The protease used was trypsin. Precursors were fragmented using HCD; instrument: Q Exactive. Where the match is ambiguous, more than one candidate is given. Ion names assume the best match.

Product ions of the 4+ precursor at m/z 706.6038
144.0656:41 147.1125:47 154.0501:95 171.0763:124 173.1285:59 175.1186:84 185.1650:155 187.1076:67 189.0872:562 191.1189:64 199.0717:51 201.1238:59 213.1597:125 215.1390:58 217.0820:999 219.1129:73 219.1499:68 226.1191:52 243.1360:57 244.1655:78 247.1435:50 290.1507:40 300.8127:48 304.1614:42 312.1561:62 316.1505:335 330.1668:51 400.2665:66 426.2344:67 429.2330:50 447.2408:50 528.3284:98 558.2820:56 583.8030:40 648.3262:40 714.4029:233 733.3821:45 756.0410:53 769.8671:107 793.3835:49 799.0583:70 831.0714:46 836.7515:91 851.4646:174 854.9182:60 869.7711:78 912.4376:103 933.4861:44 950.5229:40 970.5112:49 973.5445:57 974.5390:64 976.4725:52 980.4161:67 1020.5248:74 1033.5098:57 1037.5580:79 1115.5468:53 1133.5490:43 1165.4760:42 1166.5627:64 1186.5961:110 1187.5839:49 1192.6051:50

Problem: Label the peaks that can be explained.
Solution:
147.1125  y1 +K
244.1655  y2 +P
400.2665  y3 +R
528.3284  y4 +Q
714.4029  y5 +W
851.4646  y6 +H
426.2344  y6²⁺
950.5229  y7 +V
1037.5580  y8 +S
583.8030  y9²⁺ +E
648.3262  y10²⁺ +E
769.8671  y12²⁺ +NE
854.9182  y14²⁺ +AV
912.4376  y15²⁺ +D
976.4725  y16²⁺ +K
1033.5098  y17²⁺ +N
1133.5490  y19²⁺ +SL
756.0410  y19³⁺
799.0583  y20³⁺ +E
836.7515  y21³⁺ +L
869.7711  y22³⁺ +V
217.0820  b2 +SE
316.1505  b3 +V
429.2330  b4 +L
558.2820  b5 +E
1115.5468  b10
1186.5961  b11 +A
1020.5248  y8-NH3
199.0717  b2-H2O
189.0872  a2
173.1285  internal SL-CO
185.1650  internal VL-CO
187.1076  internal SV
201.1238  internal SL
213.1597  internal VL
312.1561  internal LES-H2O
330.1668  internal LES

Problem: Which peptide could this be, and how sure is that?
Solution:
- SEVLESLNKDAVNEEESVHWQRPK [0.99]

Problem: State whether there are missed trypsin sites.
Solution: The sequence shows 1: after K9.

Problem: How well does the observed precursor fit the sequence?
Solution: m/z calculated: 706.6032. Resulting error: +0.9 ppm.